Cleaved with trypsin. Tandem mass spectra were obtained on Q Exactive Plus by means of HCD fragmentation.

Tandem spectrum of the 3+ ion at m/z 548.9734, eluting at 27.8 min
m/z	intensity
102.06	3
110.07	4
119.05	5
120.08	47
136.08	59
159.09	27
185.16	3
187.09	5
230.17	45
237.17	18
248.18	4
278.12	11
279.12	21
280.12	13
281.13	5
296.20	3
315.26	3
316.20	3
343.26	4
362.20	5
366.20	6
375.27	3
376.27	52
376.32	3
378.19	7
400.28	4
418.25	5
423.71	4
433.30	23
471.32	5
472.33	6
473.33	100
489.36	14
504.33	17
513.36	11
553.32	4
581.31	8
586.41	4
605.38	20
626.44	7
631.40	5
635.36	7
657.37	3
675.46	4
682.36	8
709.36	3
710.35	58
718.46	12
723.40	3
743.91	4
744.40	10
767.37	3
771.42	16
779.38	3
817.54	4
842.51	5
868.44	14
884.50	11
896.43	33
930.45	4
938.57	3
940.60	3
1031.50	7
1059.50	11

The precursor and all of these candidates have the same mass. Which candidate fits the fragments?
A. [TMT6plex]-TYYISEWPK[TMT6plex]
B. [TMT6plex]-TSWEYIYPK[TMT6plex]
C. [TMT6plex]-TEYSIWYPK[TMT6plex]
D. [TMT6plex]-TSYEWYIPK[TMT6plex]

D ([TMT6plex]-TSYEWYIPK[TMT6plex]).

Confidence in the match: near certain, 99%
Fragment ions: 376.27 (y1), 473.33 (y2), 237.17 (y2 2+), 586.41 (y3), 418.25 (b2), 581.31 (b3), 710.35 (b4), 896.43 (b5), 1059.50 (b6), 553.32 (a3), 682.36 (a4), 868.44 (a5), 1031.50 (a6), 102.06 (imm. E), 136.08 (imm. Y), 159.09 (imm. W), 230.17 (whole tag)
Probable second peptide in the scan: [TMT6plex]-AVLITDQSVLK[TMT6plex] (3+), giving 400.28 (b2), 489.36 (y2), 513.36 (b3), 626.44 (b4), 675.46 (y4), 842.51 (b6)